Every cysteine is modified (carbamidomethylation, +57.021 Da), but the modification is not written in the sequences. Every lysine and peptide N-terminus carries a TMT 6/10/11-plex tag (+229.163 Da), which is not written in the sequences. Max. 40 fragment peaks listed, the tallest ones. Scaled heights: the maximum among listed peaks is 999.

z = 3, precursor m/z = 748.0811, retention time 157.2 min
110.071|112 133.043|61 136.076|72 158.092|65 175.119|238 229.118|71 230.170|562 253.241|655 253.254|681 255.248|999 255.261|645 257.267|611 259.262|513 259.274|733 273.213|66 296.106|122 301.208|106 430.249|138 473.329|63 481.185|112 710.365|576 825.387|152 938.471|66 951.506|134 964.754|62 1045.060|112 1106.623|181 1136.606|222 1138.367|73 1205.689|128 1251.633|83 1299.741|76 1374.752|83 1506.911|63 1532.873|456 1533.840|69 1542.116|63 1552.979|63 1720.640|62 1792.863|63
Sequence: AEFGKDVVIDLVCYR
Conf.: 99%
Other candidates: none in contention
Modified residues: only the fixed ones
Theoretical neutral mass: 2241.2233 Da
Share of listed intensity explained: 35%
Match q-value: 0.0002
Protein's organism: Mytilus galloprovincialis
Order not fixed by the main ion series: F3-K5, L11-Y14
Fragment annotation: 710.365 is y5 | 230.170 is tag ion | 1532.873 is b10 | 175.119 is y1 | 1136.606 is y9 | 1106.623 is b6 | 825.387 is y6 | 430.249 is b2 | 1205.689 is b7 | 481.185 is y3-NH3 | 301.208 is b1 | 1251.633 is y10 | 136.076 is imm(Y) | 938.471 is y7 | 273.213 is a1 | 158.092 is y1-NH3 | 133.043 is imm(C(cam))

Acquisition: Sampled organism(s): Mytilus galloprovincialis. Sample details: material: oocytes; multiplexed conditions: seawater control, DMSO 1.5 M, ethylene glycol 1.5 M, each cryoprotectant with flash freezing or monitored slow freezing; fraction: 5. Digestion of the proteins employed trypsin. What were the spectra measured on? LTQ Orbitrap Elite.